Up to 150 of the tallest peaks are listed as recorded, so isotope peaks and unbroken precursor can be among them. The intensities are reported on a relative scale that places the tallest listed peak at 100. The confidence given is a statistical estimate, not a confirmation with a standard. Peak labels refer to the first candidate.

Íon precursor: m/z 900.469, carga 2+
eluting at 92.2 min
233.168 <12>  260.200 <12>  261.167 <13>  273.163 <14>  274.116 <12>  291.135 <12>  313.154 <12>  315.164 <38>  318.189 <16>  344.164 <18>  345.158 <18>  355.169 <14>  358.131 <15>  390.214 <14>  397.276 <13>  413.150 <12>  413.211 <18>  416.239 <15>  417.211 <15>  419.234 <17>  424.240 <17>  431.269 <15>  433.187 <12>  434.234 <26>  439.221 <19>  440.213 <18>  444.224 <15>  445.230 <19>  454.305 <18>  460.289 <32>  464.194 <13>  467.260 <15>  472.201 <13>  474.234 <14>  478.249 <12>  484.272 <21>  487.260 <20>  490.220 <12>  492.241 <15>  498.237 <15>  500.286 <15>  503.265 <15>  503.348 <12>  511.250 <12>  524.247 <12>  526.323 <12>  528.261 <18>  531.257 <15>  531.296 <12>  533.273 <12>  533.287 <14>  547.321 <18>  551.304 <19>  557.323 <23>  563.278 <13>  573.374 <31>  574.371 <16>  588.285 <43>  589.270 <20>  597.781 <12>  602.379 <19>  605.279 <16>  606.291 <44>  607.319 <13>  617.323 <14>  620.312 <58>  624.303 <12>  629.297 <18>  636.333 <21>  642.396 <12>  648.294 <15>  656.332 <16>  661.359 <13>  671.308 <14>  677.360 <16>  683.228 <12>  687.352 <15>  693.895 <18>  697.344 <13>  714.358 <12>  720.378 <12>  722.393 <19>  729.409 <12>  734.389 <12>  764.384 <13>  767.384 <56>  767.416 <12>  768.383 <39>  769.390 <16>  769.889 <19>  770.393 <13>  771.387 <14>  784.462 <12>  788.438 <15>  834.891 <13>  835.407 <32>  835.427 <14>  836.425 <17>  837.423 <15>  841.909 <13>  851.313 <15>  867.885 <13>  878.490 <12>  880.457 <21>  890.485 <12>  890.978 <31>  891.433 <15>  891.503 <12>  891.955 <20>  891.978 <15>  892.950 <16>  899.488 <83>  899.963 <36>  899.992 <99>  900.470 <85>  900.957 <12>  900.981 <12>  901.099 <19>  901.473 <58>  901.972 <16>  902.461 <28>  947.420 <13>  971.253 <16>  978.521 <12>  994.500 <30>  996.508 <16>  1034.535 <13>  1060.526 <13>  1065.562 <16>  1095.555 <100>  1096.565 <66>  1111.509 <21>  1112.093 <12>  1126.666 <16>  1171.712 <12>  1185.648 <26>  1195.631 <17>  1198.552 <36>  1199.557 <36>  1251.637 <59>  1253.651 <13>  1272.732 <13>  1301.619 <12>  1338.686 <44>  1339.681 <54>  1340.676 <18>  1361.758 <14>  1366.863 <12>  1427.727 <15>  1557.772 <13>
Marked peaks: [(419.23, "y3 +PFR"), (533.29, "y4 +N"), (620.31, "y5 +S"), (767.38, "y6 +F"), (880.46, "y7 +L"), (994.50, "y8 +N"), (1095.56, "y9 +T"), (1251.64, "y11 +GV"), (1338.69, "y12 +S"), (315.16, "b3 +VNT"), (606.29, "b6 +FSG"), (617.32, "y11-H2O++"), (841.91, "y15-H2O++"), (444.22, "b4-H2O"), (531.26, "b5-H2O"), (588.29, "b6-H2O"), (589.27, "b6-NH3"), (687.35, "b7-H2O"), (891.43, "prec-H2O++"), (891.96, "prec-NH3++"), (768.38, "y6 M+1"), (769.39, "y6 M+2"), (770.39, "y6 M+3"), (1096.57, "y9 M+1"), (1339.68, "y12 M+1"), (1340.68, "y12 M+2")]
Top candidate: VNTFSGVTNLFSNPFR
Match confidence: 0.99
Other contenders: none
Bonds covered: 11 of 15
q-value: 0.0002
Protein match: 85/88 kDa calcium-independent phospholipase A2 (PLA2G6, O60733)
Taxon: Homo sapiens
Observed mass: 1798.923 Da
Specificity: one end was not made by the enzyme
Residues the ladder does not order: V1-T3, P14-R16

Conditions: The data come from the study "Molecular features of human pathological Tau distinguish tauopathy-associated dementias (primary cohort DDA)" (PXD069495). The sample was taken from Homo sapiens. The protease here was trypsin. Instrument used: timsTOF Pro.